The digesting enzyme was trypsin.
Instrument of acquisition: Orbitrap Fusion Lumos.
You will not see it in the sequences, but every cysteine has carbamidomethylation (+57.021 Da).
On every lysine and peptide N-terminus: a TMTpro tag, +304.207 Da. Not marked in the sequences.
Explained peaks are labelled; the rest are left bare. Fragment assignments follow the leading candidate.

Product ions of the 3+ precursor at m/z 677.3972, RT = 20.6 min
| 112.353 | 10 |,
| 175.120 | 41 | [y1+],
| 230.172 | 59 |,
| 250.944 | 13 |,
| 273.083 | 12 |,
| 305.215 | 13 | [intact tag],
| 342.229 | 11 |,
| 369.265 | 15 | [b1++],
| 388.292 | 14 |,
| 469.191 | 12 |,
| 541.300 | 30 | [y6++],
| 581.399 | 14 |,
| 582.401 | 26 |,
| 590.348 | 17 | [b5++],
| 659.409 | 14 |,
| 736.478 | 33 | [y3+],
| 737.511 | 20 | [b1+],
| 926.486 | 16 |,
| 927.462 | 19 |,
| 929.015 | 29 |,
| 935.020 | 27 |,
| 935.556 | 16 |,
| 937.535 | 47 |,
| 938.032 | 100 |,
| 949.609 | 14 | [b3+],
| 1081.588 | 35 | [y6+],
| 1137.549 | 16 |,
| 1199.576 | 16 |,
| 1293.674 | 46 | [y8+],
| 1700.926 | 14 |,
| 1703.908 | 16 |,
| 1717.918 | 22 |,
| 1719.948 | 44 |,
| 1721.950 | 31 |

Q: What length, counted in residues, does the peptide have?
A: Peptide length = 9 residues.

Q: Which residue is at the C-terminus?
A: It is arginine (R).

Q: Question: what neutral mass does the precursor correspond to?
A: A neutral mass of 2029.170 Da follows from (m/z − 1.00728) × 3.

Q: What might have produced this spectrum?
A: KPDTEDKER
Confidence: 95%
Also possible: none in contention

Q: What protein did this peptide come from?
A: Calcium uptake protein 1, mitochondrial (Micu1, Q8VCX5), residues 67 to 75.

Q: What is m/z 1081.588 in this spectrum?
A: Identity of m/z 1081.588: y6+ - the last 6 residues (TEDKER), charge 1+.

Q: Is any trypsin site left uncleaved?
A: 1 found, after K7.

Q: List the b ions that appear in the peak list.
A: b1, b3 and b5.